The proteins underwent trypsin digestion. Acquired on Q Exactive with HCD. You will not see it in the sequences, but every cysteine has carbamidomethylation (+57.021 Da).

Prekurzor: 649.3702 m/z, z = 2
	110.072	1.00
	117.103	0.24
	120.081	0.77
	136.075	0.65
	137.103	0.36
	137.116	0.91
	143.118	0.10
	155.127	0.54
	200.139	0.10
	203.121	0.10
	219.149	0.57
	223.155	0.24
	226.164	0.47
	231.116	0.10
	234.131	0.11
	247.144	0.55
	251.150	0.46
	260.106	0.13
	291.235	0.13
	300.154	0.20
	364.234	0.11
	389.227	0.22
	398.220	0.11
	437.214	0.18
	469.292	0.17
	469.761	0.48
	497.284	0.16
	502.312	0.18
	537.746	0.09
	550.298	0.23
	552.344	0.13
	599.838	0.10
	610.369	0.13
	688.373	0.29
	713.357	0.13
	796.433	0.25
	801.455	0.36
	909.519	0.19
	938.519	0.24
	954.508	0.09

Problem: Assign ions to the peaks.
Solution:
Imm-H	110.072
Imm-F	120.081
Imm-Y	136.075
y_1-H2O	137.116
y_1	155.127
a_2	219.149
int. LH-CO	223.155
y_2	226.164
b_2	247.144
int. LH	251.150
int. LAD	300.154
int. LHL	364.234
y_3	389.227
int. FLH	398.220
int. HLAD	437.214
a_4	469.292
y_8++	469.761
b_4	497.284
y_4	502.312
y_10++	599.838
b_5	610.369
y_6	688.373
b_7	796.433
y_7	801.455
b_8	909.519
y_8	938.519

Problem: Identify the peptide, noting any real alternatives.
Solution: VFLHLADIYAK[Label:13C(6)15N(2)] (99%)

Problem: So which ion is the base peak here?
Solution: The peak at m/z 110.072 is the ion Imm-H, which here means the immonium ion of histidine.

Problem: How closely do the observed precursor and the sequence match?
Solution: Taking 649.3734 as the calculated m/z, the error equals -4.9 ppm.

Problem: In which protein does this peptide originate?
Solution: Protein RRP5 homolog (PDCD11, Q14690), residues 1693 to 1703.